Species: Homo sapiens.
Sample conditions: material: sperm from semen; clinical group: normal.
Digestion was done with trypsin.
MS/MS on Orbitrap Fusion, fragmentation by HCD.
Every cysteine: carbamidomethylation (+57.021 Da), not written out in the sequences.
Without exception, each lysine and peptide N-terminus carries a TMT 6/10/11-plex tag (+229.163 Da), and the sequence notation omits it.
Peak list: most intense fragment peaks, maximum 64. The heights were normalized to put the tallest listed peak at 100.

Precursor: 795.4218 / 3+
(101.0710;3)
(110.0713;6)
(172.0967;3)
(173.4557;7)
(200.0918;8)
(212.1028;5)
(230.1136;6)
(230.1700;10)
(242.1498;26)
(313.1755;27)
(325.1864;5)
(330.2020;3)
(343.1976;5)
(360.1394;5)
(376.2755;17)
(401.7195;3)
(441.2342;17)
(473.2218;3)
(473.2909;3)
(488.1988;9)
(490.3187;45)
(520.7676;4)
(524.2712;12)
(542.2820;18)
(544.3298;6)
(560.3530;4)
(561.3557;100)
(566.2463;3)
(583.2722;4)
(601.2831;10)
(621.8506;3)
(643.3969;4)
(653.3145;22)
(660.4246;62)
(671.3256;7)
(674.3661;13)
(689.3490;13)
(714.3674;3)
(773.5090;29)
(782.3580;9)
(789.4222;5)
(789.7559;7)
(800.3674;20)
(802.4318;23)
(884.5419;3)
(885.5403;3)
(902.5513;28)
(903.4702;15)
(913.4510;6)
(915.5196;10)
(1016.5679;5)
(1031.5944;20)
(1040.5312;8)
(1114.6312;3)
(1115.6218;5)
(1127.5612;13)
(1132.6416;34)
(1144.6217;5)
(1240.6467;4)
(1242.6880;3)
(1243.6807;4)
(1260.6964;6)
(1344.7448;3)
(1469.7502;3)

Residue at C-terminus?
R = arginine.

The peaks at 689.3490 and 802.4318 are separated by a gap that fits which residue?
The step is 113.0828; leucine or isoleucine (L/I) has residue mass 113.0841 and matches it.

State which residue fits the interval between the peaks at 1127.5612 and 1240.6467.
Peak-to-peak difference 113.0855; matches leucine or isoleucine (L/I), residue mass 113.0841.

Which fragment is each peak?
674.3661 = y6, 401.7195 = y7++, 903.4702 = y8, 1040.5312 = y9, 520.7676 = y9++, 1127.5612 = y10, 1240.6467 = y11, 1469.7502 = y13, 689.3490 = b4, 802.4318 = b5, 915.5196 = b6, 1016.5679 = b7, 1144.6217 = b8, 1344.7448 = b10, 789.4222 = parent-H2O+++, 789.7559 = parent-NH3+++, 101.0710 = Q immonium, 110.0713 = H immonium, 230.1700 = tag ion

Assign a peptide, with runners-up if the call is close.
QAMEILTQLSHTQPTLGMR
Conf.: very likely

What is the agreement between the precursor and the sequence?
The error is -5.0 ppm relative to the theoretical m/z of 795.4258.

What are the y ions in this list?
y6, y7, y8, y9, y10, y11 and y13.

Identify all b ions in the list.
b4, b5, b6, b7, b8 and b10.